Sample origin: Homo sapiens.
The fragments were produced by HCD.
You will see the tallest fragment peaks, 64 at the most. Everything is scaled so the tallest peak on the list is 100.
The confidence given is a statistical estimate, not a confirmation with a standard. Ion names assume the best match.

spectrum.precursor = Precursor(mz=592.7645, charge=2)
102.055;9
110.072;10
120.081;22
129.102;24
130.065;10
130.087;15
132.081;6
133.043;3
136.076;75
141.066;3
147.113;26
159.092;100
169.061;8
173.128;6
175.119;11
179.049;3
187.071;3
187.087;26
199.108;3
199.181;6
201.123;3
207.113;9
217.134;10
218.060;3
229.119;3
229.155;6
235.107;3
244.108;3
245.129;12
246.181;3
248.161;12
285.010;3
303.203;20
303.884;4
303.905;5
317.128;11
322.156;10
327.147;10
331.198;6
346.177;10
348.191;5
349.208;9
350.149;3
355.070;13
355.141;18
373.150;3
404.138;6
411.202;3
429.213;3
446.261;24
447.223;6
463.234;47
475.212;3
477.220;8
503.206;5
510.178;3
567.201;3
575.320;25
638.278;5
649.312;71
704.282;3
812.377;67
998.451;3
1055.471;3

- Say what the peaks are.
  102.055 a1
129.102 y1-H2O
130.087 y1-NH3
133.043 imm(C(cam))
136.076 imm(Y)
147.113 y1
159.092 imm(W)
169.061 b2-H2O
187.071 b2
218.060 int(C(+57.02)G)
229.155 y2-NH3
244.108 int(GW)
246.181 y2
303.203 y3
317.128 int(C(+57.02)GV)
322.156 int(WY-CO)
350.149 int(WY)
355.141 b3-H2O
373.150 b3
404.138 int(WC(+57.02)G)
463.234 y4
503.206 int(WC(+57.02)GV)
510.178 int(YWC(+57.02))
567.201 int(YWC(+57.02)G)
649.312 y5
704.282 b5-H2O
812.377 y6
998.451 y7
1055.471 y8

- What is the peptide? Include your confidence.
  EGWYWC(+57.02)GVK - very high

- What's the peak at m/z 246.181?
  The peak at m/z 246.181 is y2: the last 2 residues (VK), charge 1+.

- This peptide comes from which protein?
  Polymeric immunoglobulin receptor (PIGR, P01833), residues 539 to 547.

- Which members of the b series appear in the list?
  b2 and b3.